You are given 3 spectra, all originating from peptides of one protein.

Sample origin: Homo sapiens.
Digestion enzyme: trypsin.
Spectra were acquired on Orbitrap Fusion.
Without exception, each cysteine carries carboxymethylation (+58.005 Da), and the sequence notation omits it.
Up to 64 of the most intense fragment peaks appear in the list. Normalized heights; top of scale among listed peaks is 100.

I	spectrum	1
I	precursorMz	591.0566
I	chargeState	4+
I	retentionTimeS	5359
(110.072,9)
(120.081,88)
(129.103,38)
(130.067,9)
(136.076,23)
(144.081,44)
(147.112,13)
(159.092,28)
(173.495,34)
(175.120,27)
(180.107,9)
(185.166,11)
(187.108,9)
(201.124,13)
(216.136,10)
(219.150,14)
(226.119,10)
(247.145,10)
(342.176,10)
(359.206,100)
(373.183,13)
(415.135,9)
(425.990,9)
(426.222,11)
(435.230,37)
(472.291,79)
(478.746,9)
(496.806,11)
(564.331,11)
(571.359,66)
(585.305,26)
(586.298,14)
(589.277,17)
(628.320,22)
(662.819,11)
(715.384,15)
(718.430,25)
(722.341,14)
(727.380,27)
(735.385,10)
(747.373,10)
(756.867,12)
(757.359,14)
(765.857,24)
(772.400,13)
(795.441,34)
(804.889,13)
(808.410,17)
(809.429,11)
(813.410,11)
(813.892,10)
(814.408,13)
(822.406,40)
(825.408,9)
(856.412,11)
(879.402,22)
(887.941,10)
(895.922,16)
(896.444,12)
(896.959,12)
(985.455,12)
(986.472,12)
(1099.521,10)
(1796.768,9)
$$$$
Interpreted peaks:
mz,ion
175.120,y1
359.206,y3
180.107,y3++
472.291,y4
571.359,y5
718.430,y6
373.183,b3
727.380,b7
856.412,b8
985.455,b9
1099.521,b10
722.341,b13++
765.857,b14++
822.406,b15++
895.922,b16++
342.176,y3-NH3
813.892,b15-NH3++
201.124,int. SL
219.150,int. FV-CO
247.145,int. FV
120.081,imm. F
Interpretation: SREPTGVEENKTDSLFVLPSR - 99%

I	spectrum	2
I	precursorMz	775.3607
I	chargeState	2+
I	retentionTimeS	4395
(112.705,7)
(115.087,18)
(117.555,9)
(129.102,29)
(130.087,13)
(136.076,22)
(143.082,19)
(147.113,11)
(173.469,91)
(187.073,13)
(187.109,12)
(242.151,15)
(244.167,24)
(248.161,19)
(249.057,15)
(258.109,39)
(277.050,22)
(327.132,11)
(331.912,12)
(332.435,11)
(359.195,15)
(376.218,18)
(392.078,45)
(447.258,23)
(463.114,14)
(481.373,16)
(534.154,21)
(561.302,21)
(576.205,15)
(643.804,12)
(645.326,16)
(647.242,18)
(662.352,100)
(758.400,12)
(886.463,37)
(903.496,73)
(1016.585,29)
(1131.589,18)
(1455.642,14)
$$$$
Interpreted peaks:
mz,ion
147.113,y1
248.161,y2
376.218,y3
447.258,y4
561.302,y5
662.352,y6
903.496,y8
1016.585,y9
1131.589,y10
143.082,b2
258.109,b3
534.154,b5
647.242,b6
129.102,y1-H2O
130.087,y1-NH3
359.195,y3-NH3
645.326,y6-NH3
758.400,y7-NH3
886.463,y8-NH3
115.087,a2
187.073,int. AD
242.151,int. LQ
249.057,int. DC-CO
277.050,int. DC
392.078,int. DCD
463.114,int. ADCD
Interpretation: AADCDLQITNAQTK - 99%

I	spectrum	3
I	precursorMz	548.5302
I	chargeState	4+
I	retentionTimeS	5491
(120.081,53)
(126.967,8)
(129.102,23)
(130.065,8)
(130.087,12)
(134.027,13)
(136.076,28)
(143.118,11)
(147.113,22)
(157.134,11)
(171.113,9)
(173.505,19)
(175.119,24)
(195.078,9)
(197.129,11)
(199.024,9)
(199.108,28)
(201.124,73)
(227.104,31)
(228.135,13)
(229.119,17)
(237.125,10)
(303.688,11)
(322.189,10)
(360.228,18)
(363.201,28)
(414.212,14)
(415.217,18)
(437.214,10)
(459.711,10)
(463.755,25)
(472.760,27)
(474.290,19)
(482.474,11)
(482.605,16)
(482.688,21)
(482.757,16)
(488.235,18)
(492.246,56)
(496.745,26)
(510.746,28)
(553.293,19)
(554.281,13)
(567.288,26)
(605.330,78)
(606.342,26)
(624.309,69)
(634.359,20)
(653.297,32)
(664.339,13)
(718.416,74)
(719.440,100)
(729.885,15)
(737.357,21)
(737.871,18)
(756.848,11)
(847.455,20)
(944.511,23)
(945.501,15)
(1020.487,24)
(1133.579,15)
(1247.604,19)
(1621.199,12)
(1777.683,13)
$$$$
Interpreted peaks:
mz,ion
175.119,y1
363.201,y3
492.246,y4
605.330,y5
718.416,y6
847.455,y7
944.511,y8
472.760,y8++
437.214,b8++
1020.487,b9
510.746,b9++
1133.579,b10
567.288,b10++
1247.604,b11
624.309,b11++
737.357,b13++
463.755,y8-H2O++
199.108,int. PE-CO
227.104,int. PE
228.135,int. LN
120.081,imm. F
Interpretation: RKGEESEGFLNPELLETSR - 99%

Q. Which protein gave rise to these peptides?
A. E3 ubiquitin-protein ligase RBBP6 (RBBP6, Q7Z6E9).